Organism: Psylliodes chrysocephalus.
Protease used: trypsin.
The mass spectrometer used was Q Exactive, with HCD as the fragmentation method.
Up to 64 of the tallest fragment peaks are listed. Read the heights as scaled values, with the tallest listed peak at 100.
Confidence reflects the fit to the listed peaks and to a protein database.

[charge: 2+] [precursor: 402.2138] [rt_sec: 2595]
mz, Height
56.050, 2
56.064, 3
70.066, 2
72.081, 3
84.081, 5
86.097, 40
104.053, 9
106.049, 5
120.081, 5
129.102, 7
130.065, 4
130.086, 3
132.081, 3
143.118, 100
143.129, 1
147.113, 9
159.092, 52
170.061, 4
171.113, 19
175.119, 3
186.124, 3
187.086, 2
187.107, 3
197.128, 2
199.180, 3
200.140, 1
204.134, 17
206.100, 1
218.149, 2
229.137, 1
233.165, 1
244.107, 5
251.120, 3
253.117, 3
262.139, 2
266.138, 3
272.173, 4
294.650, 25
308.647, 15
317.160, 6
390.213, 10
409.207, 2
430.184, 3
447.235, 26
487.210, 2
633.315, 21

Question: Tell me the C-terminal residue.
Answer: K (lysine).

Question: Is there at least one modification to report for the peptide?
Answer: No modification to report.

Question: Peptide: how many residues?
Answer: Number of residues: 7.

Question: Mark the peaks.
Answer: 147.113 (y1 +K) | 204.134 (y2 +G) | 390.213 (y3 +W) | 447.235 (y4 +G) | 633.315 (y5 +W) | 317.160 (y5²⁺) | 171.113 (b2 +GL) | 129.102 (y1-H2O) | 130.086 (y1-NH3) | 186.124 (y2-H2O) | 187.107 (y2-NH3) | 308.647 (y5-NH3²⁺) | 143.118 (a2) | 244.107 (WG internal) | 430.184 (WGW internal) | 487.210 (WGWG internal) | 84.081 (Imm-K-NH3) | 86.097 (Imm-L/I) | 159.092 (Imm-W)

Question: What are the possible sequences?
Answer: GLWGWGK
Probability: 0.99
Could also be: none